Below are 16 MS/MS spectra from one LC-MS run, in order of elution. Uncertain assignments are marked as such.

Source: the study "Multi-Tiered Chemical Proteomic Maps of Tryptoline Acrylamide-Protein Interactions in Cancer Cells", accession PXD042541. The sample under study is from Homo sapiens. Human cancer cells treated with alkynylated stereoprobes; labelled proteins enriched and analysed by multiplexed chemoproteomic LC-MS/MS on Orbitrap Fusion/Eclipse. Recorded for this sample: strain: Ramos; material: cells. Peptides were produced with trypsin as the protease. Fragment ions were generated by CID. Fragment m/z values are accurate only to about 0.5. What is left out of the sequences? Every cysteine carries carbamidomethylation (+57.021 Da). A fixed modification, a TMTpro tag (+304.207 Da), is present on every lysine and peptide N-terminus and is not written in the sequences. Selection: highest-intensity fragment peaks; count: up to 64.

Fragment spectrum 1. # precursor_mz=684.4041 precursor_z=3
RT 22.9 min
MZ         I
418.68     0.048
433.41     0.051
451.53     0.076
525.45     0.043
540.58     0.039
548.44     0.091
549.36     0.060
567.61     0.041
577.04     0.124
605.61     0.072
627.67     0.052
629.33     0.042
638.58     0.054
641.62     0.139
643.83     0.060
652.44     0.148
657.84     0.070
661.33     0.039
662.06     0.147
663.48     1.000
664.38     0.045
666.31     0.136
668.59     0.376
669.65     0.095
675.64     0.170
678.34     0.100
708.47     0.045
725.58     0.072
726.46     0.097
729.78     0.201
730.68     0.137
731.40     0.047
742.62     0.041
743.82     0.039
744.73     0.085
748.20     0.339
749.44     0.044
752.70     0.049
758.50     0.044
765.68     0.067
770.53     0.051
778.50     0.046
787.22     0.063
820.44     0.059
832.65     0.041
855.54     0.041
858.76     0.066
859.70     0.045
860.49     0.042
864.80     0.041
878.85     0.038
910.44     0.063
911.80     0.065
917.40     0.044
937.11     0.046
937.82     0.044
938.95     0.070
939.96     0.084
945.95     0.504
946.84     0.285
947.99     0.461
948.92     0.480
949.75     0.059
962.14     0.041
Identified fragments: 770.53 (y4), 577.04 (b5(2+)), 641.62 (b6(2+)), 652.44 (y3-NH3)
Call: GTKQEETFAK (fairly high)

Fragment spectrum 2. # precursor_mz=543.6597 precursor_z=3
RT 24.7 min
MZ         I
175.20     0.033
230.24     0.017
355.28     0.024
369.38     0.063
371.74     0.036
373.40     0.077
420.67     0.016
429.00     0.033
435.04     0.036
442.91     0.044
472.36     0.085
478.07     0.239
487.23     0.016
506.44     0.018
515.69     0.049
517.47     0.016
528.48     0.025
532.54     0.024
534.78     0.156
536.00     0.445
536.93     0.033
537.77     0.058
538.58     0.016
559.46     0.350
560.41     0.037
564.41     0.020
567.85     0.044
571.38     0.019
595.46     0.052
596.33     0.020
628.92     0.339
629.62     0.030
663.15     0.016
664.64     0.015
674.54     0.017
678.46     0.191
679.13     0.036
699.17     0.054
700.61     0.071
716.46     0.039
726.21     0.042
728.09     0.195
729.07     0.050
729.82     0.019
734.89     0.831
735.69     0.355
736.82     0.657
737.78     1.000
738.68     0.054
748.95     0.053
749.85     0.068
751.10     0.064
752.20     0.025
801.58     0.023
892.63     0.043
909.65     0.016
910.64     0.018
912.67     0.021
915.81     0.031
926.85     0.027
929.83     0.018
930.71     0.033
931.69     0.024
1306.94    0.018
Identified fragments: 175.20 (y1), 559.46 (y5), 674.54 (y6), 892.63 (y8), 737.78 (b1), 369.38 (b1(2+)), 442.91 (b2(2+)), 536.00 (b4(2+)), 628.92 (b6(2+)), 678.46 (b7(2+)), 728.09 (b8(2+)), 355.28 (y3-H2O), 560.41 (y5 M+1), 738.68 (b1 M+1)
Call: KFADGEVVR (high)

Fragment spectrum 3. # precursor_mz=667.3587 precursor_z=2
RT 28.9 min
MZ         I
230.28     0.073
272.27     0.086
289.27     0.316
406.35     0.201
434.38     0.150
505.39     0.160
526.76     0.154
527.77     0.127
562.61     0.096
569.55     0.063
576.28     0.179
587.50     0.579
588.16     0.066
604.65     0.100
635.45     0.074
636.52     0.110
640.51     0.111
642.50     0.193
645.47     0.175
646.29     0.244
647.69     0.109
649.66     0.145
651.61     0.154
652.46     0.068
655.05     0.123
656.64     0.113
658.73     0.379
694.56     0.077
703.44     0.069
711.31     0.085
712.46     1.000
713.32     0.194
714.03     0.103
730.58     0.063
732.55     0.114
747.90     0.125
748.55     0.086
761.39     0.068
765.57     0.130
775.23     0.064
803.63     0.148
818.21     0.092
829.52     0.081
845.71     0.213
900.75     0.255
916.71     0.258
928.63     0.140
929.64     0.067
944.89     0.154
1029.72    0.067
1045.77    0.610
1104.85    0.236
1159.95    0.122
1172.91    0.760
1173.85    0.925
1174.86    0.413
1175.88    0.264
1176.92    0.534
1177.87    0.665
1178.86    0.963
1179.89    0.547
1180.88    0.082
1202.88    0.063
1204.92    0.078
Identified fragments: 289.27 (y2), 694.56 (y5), 765.57 (y6), 928.63 (y7), 406.35 (b1), 569.55 (b2), 640.51 (b3), 803.63 (b4), 916.71 (b5), 1045.77 (b6), 272.27 (y2-NH3), 748.55 (y6-NH3), 658.73 (p-H2O(2+)), 929.64 (y7 M+1)
Call: TYAYLENR (fairly high)

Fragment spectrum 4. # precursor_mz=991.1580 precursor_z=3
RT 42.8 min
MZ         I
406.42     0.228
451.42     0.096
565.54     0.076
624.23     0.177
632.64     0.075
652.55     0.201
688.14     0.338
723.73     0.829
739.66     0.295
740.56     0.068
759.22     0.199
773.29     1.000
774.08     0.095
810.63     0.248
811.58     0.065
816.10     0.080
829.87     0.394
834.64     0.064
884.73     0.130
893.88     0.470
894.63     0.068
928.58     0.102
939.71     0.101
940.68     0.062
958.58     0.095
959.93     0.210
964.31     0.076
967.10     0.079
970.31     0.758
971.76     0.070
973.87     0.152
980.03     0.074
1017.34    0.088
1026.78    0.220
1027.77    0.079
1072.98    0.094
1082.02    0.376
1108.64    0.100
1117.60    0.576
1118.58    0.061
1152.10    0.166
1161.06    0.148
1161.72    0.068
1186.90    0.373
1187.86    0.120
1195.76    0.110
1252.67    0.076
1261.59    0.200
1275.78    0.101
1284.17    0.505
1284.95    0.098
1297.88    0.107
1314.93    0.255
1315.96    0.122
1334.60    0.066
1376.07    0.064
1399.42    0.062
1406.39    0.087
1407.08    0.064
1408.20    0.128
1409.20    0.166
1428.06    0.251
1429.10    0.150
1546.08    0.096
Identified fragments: 451.42 (y1), 565.54 (y2), 652.55 (y3), 739.66 (y4), 810.63 (y5), 939.71 (y6), 1026.78 (y7), 1314.93 (y9), 1428.06 (y10), 406.42 (b1), 834.64 (b5), 971.76 (b6), 624.23 (b8(2+)), 688.14 (b9(2+)), 723.73 (b10(2+)), 773.29 (b11(2+)), 829.87 (b12(2+)), 893.88 (b13(2+)), 973.87 (b14(2+)), 1017.34 (b15(2+)), 1297.88 (y9-NH3), 884.73 (b13-H2O(2+)), 1072.98 (b16-H2O(2+)), 1186.90 (y8 or y18(2+)), 740.56 (y4 M+1), 811.58 (y5 M+1), 940.68 (y6 M+1), 1027.77 (y7 M+1), 1315.96 (y9 M+1), 1429.10 (y10 M+1)
Call: TPPFSHCDQAVLQCSEASSNK (high)

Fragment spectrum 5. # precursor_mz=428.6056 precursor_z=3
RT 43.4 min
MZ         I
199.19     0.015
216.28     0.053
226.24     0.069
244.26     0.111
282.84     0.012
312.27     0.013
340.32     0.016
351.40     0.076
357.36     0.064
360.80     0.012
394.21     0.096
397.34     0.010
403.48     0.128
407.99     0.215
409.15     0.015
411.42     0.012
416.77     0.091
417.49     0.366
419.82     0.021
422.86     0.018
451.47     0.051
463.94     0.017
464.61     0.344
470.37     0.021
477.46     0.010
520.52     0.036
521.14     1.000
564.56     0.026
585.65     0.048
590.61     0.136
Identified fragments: 451.47 (y1), 226.24 (y1(2+)), 417.49 (b6(2+))
Call: GAGLVMK (medium)

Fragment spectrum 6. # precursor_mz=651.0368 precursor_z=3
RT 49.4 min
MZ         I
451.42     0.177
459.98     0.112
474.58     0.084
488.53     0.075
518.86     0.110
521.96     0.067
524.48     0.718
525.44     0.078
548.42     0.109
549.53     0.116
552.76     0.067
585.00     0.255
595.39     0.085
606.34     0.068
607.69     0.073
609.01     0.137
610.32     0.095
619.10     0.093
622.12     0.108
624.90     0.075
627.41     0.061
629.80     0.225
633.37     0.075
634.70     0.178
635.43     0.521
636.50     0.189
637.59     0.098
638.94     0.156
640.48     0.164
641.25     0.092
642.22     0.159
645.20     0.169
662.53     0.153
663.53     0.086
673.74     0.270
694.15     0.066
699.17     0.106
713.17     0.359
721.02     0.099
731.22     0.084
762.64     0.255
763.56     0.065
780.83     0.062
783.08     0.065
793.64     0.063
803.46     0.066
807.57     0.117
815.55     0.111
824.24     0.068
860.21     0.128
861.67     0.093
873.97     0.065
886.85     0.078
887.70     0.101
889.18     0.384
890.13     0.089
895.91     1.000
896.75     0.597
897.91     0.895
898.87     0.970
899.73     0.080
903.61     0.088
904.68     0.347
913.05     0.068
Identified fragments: 451.42 (y3), 762.64 (y6), 459.98 (y7(2+)), 524.48 (y8(2+)), 780.83 (y14(2+)), 662.53 (b5), 904.68 (b7), 595.39 (b9(2+)), 807.57 (b13(2+)), 889.18 (b14(2+)), 663.53 (b5 M+1), 763.56 (y6 M+1)
Call: SGGGVLEERPLTLYR (high)

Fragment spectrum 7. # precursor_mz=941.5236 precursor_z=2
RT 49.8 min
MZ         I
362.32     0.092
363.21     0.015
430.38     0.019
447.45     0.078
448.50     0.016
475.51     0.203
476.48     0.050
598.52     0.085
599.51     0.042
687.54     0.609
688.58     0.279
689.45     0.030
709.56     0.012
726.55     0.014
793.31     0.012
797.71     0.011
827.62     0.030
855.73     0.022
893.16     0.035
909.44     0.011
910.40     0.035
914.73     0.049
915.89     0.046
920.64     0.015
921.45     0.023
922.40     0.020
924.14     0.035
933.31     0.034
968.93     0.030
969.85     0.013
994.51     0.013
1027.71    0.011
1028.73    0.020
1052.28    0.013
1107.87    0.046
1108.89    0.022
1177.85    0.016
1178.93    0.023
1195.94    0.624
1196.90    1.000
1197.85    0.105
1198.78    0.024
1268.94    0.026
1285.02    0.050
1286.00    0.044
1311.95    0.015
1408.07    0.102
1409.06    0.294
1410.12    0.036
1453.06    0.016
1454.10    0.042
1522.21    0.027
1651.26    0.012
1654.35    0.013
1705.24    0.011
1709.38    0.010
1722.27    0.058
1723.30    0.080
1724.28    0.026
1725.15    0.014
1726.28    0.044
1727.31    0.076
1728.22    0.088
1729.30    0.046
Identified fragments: 598.52 (y6), 726.55 (y7), 914.73 (y9), 1195.94 (y12), 1408.07 (y14), 362.32 (b1), 475.51 (b2), 687.54 (b4), 855.73 (b6), 968.93 (b7), 1285.02 (b10), 1453.06 (b12), 1178.93 (y12-NH3), 447.45 (a2), 1522.21 (a13), 363.21 (b1 M+1), 476.48 (b2 M+1), 599.51 (y6 M+1), 688.58 (b4 M+1), 969.85 (b7 M+1), 1286.00 (b10 M+1)
Call: GLPDPALSTQPAPASR (high)

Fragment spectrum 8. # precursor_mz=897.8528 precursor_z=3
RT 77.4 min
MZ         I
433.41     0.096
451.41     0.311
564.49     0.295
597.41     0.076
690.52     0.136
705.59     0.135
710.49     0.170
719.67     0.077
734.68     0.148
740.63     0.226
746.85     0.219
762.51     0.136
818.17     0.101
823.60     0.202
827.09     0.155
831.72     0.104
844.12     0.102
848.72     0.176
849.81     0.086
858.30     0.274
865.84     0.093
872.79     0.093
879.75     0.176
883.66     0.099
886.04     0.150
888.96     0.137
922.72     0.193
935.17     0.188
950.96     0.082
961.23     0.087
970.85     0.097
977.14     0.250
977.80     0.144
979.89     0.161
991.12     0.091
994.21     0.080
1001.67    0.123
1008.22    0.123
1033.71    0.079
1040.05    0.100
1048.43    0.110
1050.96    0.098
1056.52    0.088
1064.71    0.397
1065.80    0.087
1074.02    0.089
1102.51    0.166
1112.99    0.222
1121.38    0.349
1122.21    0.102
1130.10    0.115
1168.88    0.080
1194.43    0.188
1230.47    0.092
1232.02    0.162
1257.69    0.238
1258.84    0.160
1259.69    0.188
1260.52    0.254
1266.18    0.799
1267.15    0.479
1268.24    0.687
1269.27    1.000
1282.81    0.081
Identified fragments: 451.41 (y1), 564.49 (y2), 734.68 (y4), 848.72 (y5), 977.80 (y6), 705.59 (y7(2+)), 762.51 (y8(2+)), 827.09 (y9(2+)), 935.17 (y11(2+)), 1048.43 (y13(2+)), 1112.99 (y14(2+)), 597.41 (b2), 710.49 (b3), 823.60 (b4), 1282.81 (b8), 858.30 (b9(2+)), 922.72 (b10(2+)), 979.89 (b11(2+)), 1008.22 (b12(2+)), 1064.71 (b13(2+)), 1121.38 (b14(2+)), 433.41 (y1-H2O), 849.81 (y5 M+1)
Call: YELLSEENKENGIIK (high)

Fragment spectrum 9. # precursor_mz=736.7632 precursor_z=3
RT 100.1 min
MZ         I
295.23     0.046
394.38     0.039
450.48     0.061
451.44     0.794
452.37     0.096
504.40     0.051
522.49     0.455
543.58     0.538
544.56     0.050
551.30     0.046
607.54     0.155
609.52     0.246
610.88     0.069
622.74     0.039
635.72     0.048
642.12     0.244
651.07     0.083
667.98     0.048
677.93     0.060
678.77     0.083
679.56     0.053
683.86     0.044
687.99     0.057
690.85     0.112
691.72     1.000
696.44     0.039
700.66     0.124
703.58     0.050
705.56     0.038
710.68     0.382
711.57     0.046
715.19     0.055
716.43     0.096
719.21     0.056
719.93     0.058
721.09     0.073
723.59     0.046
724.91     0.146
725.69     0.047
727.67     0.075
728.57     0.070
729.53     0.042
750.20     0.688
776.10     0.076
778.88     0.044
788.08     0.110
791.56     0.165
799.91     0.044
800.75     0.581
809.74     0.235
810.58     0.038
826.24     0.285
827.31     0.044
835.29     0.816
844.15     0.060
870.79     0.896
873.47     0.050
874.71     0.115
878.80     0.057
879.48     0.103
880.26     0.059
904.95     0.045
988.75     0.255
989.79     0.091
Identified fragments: 451.44 (y1), 522.49 (y2), 609.52 (y3), 710.68 (y4), 809.74 (y5), 724.91 (y11(2+)), 874.71 (b5), 988.75 (b6), 543.58 (b7(2+)), 607.54 (b8(2+)), 651.07 (b9(2+)), 700.66 (b10(2+)), 750.20 (b11(2+)), 800.75 (b12(2+)), 844.15 (b13(2+)), 879.48 (b14(2+)), 642.12 (b9-H2O(2+)), 691.72 (b10-H2O(2+)), 835.29 (b13-H2O(2+)), 870.79 (b14-H2O(2+)), 791.56 (b12-H2O(2+) or y5-H2O), 452.37 (y1 M+1), 711.57 (y4 M+1), 810.58 (y5 M+1), 989.79 (b6 M+1)
Call: VLDEINPQSVVTSAK (high)

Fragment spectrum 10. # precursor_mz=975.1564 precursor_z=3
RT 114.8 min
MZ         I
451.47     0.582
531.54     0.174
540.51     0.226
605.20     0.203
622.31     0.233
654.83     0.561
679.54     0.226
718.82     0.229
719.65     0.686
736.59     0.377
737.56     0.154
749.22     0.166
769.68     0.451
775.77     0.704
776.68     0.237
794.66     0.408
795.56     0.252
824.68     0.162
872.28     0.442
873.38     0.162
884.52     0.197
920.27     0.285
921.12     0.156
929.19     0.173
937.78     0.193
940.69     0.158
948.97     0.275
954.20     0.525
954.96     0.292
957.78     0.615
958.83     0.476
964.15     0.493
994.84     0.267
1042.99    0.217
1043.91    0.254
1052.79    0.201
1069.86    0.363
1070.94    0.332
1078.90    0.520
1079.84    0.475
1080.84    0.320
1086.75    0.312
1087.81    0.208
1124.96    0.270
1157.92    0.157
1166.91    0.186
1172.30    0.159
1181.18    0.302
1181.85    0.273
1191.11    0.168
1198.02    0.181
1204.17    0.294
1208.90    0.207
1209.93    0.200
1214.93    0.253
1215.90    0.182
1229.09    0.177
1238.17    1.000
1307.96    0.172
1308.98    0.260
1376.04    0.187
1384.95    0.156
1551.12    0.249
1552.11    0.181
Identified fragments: 451.47 (y1), 679.54 (y3), 794.66 (y4), 957.78 (y5), 1086.75 (y6), 1214.93 (y8), 736.59 (b4), 1208.90 (b8), 605.20 (b8(2+)), 1307.96 (b9), 775.77 (b11(2+)), 940.69 (y5-NH3), 737.56 (b4 M+1), 795.56 (y4 M+1), 958.83 (y5 M+1), 1087.81 (y6 M+1), 1215.90 (y8 M+1)
Call: SIACPFVEVEICGAEYDNNK (high)

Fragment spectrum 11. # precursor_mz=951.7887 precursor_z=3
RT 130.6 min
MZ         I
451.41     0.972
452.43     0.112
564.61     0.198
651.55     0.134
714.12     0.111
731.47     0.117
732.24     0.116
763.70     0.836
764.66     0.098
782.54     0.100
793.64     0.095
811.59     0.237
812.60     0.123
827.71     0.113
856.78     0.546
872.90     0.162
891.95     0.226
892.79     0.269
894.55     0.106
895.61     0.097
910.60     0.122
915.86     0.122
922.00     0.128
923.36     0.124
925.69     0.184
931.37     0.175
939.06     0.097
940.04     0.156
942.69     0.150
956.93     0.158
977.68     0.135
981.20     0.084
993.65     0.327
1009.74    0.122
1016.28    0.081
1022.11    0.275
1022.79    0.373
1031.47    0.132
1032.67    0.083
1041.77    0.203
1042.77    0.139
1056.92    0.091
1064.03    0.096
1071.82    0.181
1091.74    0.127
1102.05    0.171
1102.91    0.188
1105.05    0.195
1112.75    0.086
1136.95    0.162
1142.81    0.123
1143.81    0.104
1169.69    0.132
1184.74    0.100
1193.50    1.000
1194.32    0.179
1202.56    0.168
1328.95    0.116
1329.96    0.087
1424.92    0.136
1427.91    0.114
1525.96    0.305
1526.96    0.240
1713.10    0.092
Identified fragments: 451.41 (y1), 564.61 (y2), 651.55 (y3), 811.59 (y4), 942.69 (y5), 1071.82 (y6), 1142.81 (y7), 1328.95 (y8), 1427.91 (y9), 1016.28 (y14(2+)), 894.55 (b5), 1041.77 (b6), 1169.69 (b7), 714.12 (b9(2+)), 1525.96 (b10), 763.70 (b10(2+)), 856.78 (b11(2+)), 1022.11 (b14(2+)), 1102.05 (b15(2+)), 793.64 (y4-H2O), 925.69 (y5-NH3), 1193.50 (b17-H2O(2+)), 452.43 (y1 M+1), 812.60 (y4 M+1), 1042.77 (b6 M+1), 1143.81 (y7 M+1), 1329.96 (y8 M+1), 1526.96 (b10 M+1)
Call: DNCEAFQEQVWAEMCSIK (high)

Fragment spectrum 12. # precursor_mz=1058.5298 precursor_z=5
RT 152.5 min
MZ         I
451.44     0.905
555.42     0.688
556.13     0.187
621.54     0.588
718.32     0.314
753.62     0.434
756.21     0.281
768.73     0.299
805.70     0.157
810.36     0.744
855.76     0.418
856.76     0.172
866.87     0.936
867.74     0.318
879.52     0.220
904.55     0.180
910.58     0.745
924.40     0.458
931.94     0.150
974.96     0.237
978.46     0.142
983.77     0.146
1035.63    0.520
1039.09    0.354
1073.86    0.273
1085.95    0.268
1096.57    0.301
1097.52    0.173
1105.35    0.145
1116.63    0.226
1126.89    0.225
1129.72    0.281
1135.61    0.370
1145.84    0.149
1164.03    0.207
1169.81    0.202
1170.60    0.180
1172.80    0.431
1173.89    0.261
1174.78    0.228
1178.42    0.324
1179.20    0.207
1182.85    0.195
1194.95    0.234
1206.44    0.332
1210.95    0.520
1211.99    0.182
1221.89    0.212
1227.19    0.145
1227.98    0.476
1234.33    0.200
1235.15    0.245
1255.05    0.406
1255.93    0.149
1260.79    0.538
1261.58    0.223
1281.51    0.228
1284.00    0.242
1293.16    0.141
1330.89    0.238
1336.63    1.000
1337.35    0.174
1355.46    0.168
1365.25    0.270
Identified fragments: 451.44 (y1), 621.54 (y3), 768.73 (y4), 855.76 (y5), 983.77 (y6), 1284.00 (y9), 756.21 (y11(2+)), 805.70 (y12(2+)), 1281.51 (y20(2+)), 555.42 (b5(2+)), 718.32 (b8(2+)), 753.62 (b9(2+)), 810.36 (b10(2+)), 866.87 (b11(2+)), 924.40 (b12(2+)), 974.96 (b13(2+)), 1039.09 (b14(2+)), 1096.57 (b15(2+)), 1169.81 (b16(2+)), 1234.33 (b17(2+)), 856.76 (y5 M+1)
Call: TASIKPEVALLDTQDM[Oxidation]ENM[Oxidation]SDDDGWEFVNLGDQQSFGIK (high)

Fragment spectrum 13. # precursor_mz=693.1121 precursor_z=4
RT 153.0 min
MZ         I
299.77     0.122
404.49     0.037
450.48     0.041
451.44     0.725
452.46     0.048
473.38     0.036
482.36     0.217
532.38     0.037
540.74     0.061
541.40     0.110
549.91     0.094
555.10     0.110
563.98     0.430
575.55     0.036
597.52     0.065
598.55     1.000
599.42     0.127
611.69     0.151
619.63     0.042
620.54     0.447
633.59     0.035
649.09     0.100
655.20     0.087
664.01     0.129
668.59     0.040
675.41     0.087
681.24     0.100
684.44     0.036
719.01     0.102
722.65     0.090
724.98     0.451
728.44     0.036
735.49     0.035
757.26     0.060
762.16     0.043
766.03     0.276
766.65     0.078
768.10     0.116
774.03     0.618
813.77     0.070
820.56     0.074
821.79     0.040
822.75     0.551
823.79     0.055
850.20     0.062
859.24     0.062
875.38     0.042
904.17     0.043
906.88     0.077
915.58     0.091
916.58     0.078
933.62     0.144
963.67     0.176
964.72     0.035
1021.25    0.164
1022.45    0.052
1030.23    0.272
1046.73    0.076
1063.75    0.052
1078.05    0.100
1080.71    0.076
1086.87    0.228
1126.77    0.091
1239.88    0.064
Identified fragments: 451.44 (y1), 598.55 (y2), 299.77 (y2(2+)), 649.09 (y8(2+)), 722.65 (y9(2+)), 766.03 (y10(2+)), 822.75 (y11(2+)), 904.17 (y12(2+)), 404.49 (b1), 735.49 (b4), 963.67 (b7), 563.98 (b8(2+)), 1239.88 (b9), 664.01 (b10(2+)), 859.24 (b13(2+)), 915.58 (b14(2+)), 1030.23 (b16(2+)), 1086.87 (b17(2+)), 611.69 (b9-H2O(2+)), 655.20 (b10-H2O(2+)), 850.20 (b13-H2O(2+)), 1021.25 (b16-H2O(2+)), 620.54 (b3 or b9(2+)), 452.46 (y1 M+1), 599.42 (y2 M+1), 964.72 (b7 M+1)
Call: VDTDGNGYISFNELNDLFK (high)

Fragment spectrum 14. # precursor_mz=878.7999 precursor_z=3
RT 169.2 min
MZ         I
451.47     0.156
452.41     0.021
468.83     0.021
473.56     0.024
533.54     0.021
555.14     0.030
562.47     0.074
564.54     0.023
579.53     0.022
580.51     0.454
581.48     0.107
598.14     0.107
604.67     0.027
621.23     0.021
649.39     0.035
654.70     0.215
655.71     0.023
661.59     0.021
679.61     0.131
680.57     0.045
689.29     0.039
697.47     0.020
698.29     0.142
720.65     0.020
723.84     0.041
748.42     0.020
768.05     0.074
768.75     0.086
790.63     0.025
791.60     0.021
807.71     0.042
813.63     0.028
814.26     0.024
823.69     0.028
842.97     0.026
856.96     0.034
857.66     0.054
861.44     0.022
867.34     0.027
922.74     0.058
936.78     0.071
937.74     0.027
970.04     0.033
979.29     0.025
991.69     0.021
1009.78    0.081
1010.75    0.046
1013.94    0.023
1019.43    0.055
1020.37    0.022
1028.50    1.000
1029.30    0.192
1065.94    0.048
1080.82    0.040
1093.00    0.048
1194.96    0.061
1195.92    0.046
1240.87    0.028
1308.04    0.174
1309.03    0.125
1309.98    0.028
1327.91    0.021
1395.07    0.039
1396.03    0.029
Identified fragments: 451.47 (y1), 580.51 (y2), 679.61 (y3), 807.71 (y4), 922.74 (y5), 1009.78 (y6), 1080.82 (y7), 1240.87 (y8), 621.23 (y8(2+)), 1327.91 (y9), 823.69 (b4), 936.78 (b5), 1065.94 (b6), 1194.96 (b7), 598.14 (b7(2+)), 1308.04 (b8), 654.70 (b8(2+)), 1395.07 (b9), 698.29 (b9(2+)), 813.63 (b11(2+)), 1028.50 (b15(2+)), 661.59 (y3-H2O), 790.63 (y4-NH3), 991.69 (y6-H2O), 452.41 (y1 M+1), 581.48 (y2 M+1), 680.57 (y3 M+1), 937.74 (b5 M+1), 1010.75 (y6 M+1), 1195.92 (b7 M+1), 1309.03 (b8 M+1), 1396.03 (b9 M+1)
Call: LLEYIEEISCASDQVEK (high)

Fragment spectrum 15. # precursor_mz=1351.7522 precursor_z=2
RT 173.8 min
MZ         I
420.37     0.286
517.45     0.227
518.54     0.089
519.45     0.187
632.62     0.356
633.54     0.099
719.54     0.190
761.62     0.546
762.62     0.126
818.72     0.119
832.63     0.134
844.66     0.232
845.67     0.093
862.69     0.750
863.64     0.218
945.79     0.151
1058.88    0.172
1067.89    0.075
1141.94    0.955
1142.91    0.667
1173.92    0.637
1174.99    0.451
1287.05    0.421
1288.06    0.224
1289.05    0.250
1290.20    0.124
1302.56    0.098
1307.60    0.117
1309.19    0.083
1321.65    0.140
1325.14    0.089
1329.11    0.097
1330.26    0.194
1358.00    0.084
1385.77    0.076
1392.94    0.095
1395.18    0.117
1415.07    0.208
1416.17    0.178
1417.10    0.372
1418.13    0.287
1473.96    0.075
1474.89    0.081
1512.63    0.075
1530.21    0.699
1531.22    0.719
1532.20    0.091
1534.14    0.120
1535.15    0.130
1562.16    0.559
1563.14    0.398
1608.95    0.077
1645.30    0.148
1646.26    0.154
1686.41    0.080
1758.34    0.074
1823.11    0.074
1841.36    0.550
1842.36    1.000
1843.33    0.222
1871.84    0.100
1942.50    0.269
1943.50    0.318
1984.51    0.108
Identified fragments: 517.45 (y5), 719.54 (y7), 832.63 (y8), 945.79 (y9), 1141.94 (y11), 1289.05 (y12), 1417.10 (y14), 1530.21 (y15), 1645.30 (y16), 1841.36 (y18), 1942.50 (y19), 420.37 (b1), 519.45 (b2), 761.62 (b4), 862.69 (b5), 1058.88 (b7), 1173.92 (b8), 1287.05 (b9), 1358.00 (b10), 1415.07 (b11), 1562.16 (b12), 1758.34 (b14), 1984.51 (b16), 1823.11 (y18-H2O), 844.66 (b5-H2O), 1534.14 (a12), 632.62 (y6 or b3), 518.54 (y5 M+1), 762.62 (b4 M+1), 845.67 (b5-H2O M+1), 863.64 (b5 M+1), 1142.91 (y11 M+1), 1174.99 (b8 M+1), 1288.06 (b9 M+1), 1290.20 (y12 M+1), 1416.17 (b11 M+1), 1418.13 (y14 M+1), 1531.22 (y15 M+1), 1563.14 (b12 M+1), 1646.26 (y16 M+1), 1943.50 (y19 M+1)
Call: DVLETPVDLAGFPVLLSDTAGLR (high)

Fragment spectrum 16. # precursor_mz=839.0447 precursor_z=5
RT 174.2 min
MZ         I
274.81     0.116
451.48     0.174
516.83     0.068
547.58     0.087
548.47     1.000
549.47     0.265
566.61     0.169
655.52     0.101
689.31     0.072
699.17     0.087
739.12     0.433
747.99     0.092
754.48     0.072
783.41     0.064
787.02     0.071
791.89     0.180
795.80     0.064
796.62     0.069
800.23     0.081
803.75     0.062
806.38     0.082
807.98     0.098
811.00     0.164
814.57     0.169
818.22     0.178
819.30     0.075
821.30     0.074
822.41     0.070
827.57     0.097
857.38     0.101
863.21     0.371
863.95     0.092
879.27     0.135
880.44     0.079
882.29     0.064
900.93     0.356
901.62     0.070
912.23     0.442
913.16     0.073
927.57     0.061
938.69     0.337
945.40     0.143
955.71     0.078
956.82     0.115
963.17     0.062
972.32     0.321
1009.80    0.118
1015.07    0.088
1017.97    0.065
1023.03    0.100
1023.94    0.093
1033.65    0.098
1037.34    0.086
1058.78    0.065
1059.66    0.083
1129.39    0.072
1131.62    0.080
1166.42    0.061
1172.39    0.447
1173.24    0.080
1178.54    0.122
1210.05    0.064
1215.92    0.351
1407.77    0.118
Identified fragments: 451.48 (y1), 548.47 (y2), 274.81 (y2(2+)), 803.75 (y11(2+)), 1131.62 (b8), 747.99 (b11(2+)), 955.71 (b15(2+)), 1037.34 (b16(2+)), 901.62 (b6-H2O), 549.47 (y2 M+1)
Call: VLEASDLVYTVSAQEYWQQALLTEEETEIPK (low)